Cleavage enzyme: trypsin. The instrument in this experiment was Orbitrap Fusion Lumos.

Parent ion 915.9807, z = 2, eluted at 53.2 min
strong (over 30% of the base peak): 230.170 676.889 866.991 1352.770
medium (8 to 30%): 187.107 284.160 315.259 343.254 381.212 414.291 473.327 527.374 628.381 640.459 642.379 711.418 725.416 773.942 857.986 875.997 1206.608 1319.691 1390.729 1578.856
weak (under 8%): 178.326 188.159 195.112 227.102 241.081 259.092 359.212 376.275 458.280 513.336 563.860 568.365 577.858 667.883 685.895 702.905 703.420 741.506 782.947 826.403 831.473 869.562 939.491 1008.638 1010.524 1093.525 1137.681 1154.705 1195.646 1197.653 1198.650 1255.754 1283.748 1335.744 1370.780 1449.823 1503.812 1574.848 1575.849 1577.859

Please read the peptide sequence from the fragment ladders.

The neutral mass calculated from the precursor m/z 915.9807 and charge 2+ is 1829.947 Da.

y series from the C-terminal end, starting value H2O + H+ (19.018):
y2 187.107: +168.089 = possibly A + P (order not shown)
y3 284.160: +97.053 = P
y4 381.212: +97.052 = P
From the end of the y ladder to the whole peptide (MH+): 1449.74 = an unresolved gap

The b series goes from the N-terminus, and its starting value is a proton (1.007):
b1 343.254: +342.247 = L/I with the terminal +229.16
b2 414.291: +71.037 = A
b3 527.374: +113.083 = L/I
b4 640.459: +113.085 = L/I
b5 741.506: +101.047 = T
b6 869.562: +128.056 = Q
b8 1154.705: +285.143 = possibly E + R, or V + W (order not shown)
b9 1283.748: +129.043 = E

Between the cleavages of b 1283.748 and y 381.212, by the precursor mass: 167.00 = S(+79.97)

From these steps alone: (tmt)-LALLTQ{285.143}ES(ph)PP{168.089}. Mass does not tell L from I, so L stands for either.

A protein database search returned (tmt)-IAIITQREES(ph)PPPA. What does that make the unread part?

RE accounts for the 285.143 gap (calc. 285.144).
PA accounts for the 168.089 gap (calc. 168.090).
The whole peptide comes to 1829.949 Da, against 1829.947 measured.

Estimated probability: 99%
Assigned peaks: 187.107 (y2) | 195.112 (int PP) | 230.170 (intact tag) | 241.081 (int EE-H2O) | 259.092 (int EE) | 284.160 (y3) | 315.259 (a1) | 343.254 (b1) | 381.212 (y4) | 414.291 (b2) | 513.336 (b7++) | 527.374 (b3) | 577.858 (b8++) | 640.459 (b4) | 642.379 (b9++) | 676.889 (b10-H3PO4++) | 725.416 (b11-H3PO4++) | 741.506 (b5) | 773.942 (b12-H3PO4++) | 866.991 (prec-H3PO4++) | 869.562 (b6) | 1008.638 (b7-NH3) | 1093.525 (y10-H3PO4) | 1137.681 (b8-NH3) | 1154.705 (b8) | 1206.608 (y11-H3PO4) | 1255.754 (a9) | 1283.748 (b9) | 1319.691 (y12-H3PO4) | 1352.770 (b10-H3PO4) | 1390.729 (y13-H3PO4) | 1449.823 (b11-H3PO4)